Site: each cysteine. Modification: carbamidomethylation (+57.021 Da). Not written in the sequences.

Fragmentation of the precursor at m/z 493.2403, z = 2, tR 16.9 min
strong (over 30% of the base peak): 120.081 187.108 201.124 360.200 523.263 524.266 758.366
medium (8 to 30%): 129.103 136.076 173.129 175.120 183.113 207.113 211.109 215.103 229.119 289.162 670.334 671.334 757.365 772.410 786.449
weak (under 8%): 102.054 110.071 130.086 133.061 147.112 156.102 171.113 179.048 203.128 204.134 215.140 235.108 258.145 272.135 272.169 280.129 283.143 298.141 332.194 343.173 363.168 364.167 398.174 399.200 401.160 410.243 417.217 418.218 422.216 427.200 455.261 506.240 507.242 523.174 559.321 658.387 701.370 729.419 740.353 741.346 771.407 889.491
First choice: EVSFYANR
Certainty: 99%
Modified residues: none
Monoisotopic mass: 984.4665 Da
Precursor error: -0.5 ppm
Share of listed intensity explained: 50%
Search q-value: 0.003
Organism: Homo sapiens
Cleavage: one end was not made by the enzyme
Interpreted peaks:
201.124  a2
523.263  y4
120.081  immonium F
360.200  y3
187.108  internal VS
757.365  y6
207.113  internal SF-CO
175.120  y1
136.076  immonium Y
670.334  y5
229.119  b2
211.109  b2-H2O
289.162  y2
298.141  b3-H2O
235.108  internal SF
272.135  y2-NH3
102.054  a1
343.173  y3-NH3
506.240  y4-NH3
398.174  internal SFY

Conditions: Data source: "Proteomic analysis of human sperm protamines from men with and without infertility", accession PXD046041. Organism: Homo sapiens. Recorded for this sample: material: sperm; extract: acid-extracted protamines, gel bands of protamine 1 and 2. The digestion used trypsin. The data come from Orbitrap Fusion Lumos.